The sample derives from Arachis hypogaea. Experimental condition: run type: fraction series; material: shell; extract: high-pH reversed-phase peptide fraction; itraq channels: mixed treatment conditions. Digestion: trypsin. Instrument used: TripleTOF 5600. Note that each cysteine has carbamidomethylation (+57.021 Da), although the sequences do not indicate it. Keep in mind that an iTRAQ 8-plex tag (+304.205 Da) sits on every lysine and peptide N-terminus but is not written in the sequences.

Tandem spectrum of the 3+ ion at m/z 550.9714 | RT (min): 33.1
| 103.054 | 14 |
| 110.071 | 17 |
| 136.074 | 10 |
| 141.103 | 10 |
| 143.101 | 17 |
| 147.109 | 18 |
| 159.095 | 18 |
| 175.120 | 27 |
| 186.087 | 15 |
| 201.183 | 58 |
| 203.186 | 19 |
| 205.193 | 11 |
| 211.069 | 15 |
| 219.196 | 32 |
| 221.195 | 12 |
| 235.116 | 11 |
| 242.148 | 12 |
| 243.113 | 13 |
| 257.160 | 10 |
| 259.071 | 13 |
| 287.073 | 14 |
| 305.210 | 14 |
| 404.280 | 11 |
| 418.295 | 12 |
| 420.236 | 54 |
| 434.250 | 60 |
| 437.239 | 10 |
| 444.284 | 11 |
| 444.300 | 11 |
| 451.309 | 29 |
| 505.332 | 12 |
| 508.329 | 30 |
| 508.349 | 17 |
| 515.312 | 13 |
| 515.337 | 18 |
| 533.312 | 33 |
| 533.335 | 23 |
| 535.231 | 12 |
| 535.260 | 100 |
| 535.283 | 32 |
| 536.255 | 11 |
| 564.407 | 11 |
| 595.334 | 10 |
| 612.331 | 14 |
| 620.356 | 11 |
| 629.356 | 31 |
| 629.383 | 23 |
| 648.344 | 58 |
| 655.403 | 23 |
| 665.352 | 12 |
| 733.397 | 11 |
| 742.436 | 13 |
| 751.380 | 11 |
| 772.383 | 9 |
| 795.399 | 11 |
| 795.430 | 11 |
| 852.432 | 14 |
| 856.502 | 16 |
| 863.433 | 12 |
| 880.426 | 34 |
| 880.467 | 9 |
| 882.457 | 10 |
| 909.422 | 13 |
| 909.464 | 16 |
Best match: DDLFNINAGIVR, 99%
PTMs: only the fixed ones | Chemical formula: C66[13C]7H119N20[15N]O22 | Calculated monoisotopic mass: 1649.9044 Da | Precursor mass error: -7.3 ppm | Explained intensity: 28% | Neutral mass: 1649.892 Da | Order taken from the database: G9-V11
Ions assigned: 175.120 y1 | 444.300 y4 | 515.337 y5 | 629.383 y6 | 856.502 y8 | 420.236 b1 | 535.260 b2 | 648.344 b3 | 795.430 b4 | 909.464 b5 | 257.160 y2-NH3 | 620.356 a3